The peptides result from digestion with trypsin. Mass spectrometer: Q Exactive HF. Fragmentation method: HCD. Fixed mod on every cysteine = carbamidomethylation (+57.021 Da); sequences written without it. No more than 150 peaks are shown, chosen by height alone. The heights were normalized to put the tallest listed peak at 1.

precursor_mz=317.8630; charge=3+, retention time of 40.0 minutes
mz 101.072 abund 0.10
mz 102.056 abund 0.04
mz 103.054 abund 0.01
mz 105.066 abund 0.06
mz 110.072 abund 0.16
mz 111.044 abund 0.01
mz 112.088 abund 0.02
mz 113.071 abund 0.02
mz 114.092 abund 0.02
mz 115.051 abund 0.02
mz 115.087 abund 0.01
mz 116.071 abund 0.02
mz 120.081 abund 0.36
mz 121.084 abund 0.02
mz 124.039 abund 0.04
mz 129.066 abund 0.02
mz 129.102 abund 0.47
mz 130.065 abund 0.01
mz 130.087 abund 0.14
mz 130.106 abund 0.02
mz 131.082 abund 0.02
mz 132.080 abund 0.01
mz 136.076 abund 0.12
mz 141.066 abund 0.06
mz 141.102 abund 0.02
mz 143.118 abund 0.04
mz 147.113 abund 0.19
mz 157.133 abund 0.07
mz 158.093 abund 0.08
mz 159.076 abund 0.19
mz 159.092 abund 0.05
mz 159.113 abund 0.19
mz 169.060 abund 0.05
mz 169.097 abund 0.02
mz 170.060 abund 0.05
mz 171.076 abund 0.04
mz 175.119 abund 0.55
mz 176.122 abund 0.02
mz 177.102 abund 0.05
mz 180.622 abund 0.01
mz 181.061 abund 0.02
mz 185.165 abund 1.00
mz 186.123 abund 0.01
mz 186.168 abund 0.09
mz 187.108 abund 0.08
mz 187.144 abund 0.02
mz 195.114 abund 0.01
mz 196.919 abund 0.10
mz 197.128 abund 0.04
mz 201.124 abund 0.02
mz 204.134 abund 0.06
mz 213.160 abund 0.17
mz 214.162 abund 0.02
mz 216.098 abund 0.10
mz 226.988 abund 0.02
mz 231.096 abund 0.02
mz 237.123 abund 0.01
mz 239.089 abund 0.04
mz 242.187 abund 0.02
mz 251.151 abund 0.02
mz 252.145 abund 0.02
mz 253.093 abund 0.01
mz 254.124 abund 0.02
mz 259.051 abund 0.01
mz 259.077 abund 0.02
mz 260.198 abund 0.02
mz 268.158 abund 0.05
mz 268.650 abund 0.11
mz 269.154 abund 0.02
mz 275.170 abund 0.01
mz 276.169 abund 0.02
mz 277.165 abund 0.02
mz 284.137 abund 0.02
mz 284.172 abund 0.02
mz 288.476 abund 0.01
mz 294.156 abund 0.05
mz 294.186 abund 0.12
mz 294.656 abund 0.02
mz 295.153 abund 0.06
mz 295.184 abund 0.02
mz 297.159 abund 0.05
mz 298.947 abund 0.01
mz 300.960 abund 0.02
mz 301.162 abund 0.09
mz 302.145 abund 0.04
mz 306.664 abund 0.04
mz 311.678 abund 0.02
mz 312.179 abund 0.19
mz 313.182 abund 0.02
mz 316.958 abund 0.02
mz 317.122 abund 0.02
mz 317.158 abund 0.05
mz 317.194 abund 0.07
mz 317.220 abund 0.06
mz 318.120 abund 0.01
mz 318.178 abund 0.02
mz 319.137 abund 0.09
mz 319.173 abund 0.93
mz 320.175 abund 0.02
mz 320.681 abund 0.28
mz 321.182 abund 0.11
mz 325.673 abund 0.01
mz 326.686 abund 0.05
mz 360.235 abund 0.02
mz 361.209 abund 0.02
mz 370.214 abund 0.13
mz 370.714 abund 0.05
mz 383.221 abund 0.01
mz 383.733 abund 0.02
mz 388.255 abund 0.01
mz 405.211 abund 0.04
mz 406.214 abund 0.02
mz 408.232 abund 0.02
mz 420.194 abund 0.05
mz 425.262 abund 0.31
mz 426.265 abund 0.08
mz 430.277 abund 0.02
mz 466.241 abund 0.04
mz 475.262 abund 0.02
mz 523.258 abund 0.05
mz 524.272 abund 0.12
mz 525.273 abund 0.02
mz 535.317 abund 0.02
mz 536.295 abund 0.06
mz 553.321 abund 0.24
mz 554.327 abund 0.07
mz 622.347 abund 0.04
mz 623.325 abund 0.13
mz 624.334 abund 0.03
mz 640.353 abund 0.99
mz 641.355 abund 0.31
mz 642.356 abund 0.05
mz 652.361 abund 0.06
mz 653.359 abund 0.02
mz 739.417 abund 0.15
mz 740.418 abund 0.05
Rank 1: VIVSQLHR
Chance of being right: 99%
Modifications: none
Error: +1.1 ppm
Explained intensity: 54%
Neutral mass: 950.567 Da
Assignments: y1 (175.119), y2 (312.179), y3 (425.262), y4 (553.321), y4^2 (277.165), y5 (640.353), y5^2 (320.681), y6 (739.417), y6^2 (370.214), b2 (213.160), y1-17 (158.093), y2-17 (295.153), y3-17 (408.232), y4-17 (536.295), y4-17^2 (268.650), y5-18 (622.347), y5-17 (623.325), y5-18^2 (311.678), y6-18^2 (361.209), a2 (185.165), internal VS-28 (159.113), internal VS-18 (169.097), internal VS (187.108), internal SQ (216.098), internal LH (251.151), internal SQLH (466.241), imm Q (101.072), imm H (110.072), imm R-17 (112.088), y1 M+1 (176.122), a2 M+1 (186.168), b2 M+1 (214.162), y4-17^2 M+1 (269.154), y2 M+1 (313.182), y5^2 M+1 (321.182), y6^2 M+1 (370.714), y3 M+1 (426.265), y4 M+1 (554.327), y5 M+1 (641.355), y5 M+2 (642.356), y6 M+1 (740.418)